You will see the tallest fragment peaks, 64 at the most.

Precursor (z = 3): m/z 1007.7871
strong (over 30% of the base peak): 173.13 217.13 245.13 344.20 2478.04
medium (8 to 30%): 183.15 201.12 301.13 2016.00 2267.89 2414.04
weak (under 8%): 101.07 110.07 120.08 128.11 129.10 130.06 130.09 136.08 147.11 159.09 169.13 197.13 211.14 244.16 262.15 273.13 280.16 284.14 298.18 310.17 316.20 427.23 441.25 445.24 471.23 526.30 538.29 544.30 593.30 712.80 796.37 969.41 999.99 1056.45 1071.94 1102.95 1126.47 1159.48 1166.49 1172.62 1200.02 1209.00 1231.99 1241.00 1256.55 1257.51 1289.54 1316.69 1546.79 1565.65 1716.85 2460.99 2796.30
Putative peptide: TVPFVPISGWNGDNM(+15.99)IEASTNC(+57.02)PWYK and a sodium ion in place of a proton (+21.982 Da), position not fixed by the fragments (confidence 0.35)
Measured neutral mass: 3020.339 Da
Fragment ions:
2478.04 → y21
173.13 → a2
344.20 → internal VPF
2414.04 → y21-CH4SO
201.12 → b2
2267.89 → y19
593.30 → y4
2460.99 → y21-NH3
129.10 → y1-H2O
445.24 → b4
159.09 → imm. W
310.17 → y2
136.08 → imm. Y
120.08 → imm. F
427.23 → b4-H2O
298.18 → b3
526.30 → b5-H2O
130.09 → y1-NH3
544.30 → b5
441.25 → internal PFVP
280.16 → b3-H2O
969.41 → y16^2
147.11 → y1

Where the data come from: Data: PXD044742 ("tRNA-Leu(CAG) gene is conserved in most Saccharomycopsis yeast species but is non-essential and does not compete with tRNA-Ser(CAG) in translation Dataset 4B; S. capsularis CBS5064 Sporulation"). The sample was obtained from Saccharomycopsis capsularis. Sample conditions: strain: CBS 5064; material: cells; treatment: sporulation conditions; medium: YM agar; time: 24 days at 25 °C. The sample was digested using trypsin. MS used: Q Exactive. Fragment peaks have been charge-reduced to 1+ wherever their charge could be determined.